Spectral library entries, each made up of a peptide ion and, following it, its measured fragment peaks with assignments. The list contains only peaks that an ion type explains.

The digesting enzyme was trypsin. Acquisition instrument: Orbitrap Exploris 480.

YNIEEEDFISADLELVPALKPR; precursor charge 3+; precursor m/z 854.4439
136.076 52 imm. Y
243.133 10 internal IE
261.086 14 b2-NH3
272.173 12 y2
274.103 8 internal SAD
278.113 73 b2
341.222 8 y6^2
391.197 9 b3
400.265 13 y3
503.165 7 internal EEED
681.438 100 y6
780.508 17 y7
893.593 27 y8
1135.723 9 y10
1321.776 10 y12
1408.812 37 y13
Certainty: confident

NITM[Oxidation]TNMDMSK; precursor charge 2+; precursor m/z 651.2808
129.103 11 y1-H2O
147.112 9 y1
200.139 100 a2
228.135 22 b2
234.147 9 y2
365.185 12 y3
528.708 9 y9-H2O^2
725.299 11 y6
826.341 32 y7
973.379 10 y8
1010.425 32 y9-CH4SO
1074.427 25 y9
Certainty: confident

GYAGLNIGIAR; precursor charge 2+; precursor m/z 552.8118
136.076 100 imm. Y
175.119 26 y1
193.097 29 a2
221.092 16 b2
416.260 6 y4
643.390 12 y6
813.500 17 y8
884.527 13 y9
Certainty: confident

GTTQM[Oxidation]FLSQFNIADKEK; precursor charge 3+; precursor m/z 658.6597
120.081 100 imm. F
129.102 31 y1-H2O
130.087 12 y1-NH3
131.081 29 a2
147.113 14 y1
159.077 34 b2
198.088 17 internal SQ-H2O
216.097 18 internal SQ
228.134 11 internal NI
230.114 24 internal TQ
242.114 16 b3-H2O
258.146 19 y2-H2O
262.119 13 internal FN
276.157 16 y2
370.172 10 b4-H2O
404.250 23 y3
408.193 15 internal M[Oxidation]FL
519.280 17 y4
590.311 100 y5
646.851 15 y11^2
664.276 25 b6-H2O
703.396 29 y6
777.365 16 b7-H2O
800.416 14 y7-NH3
817.432 66 y7
947.491 16 y8-NH3
964.510 62 y8
1075.542 22 y9-NH3
1179.600 44 y10
1292.696 17 y11
1439.734 14 y12
Certainty: confident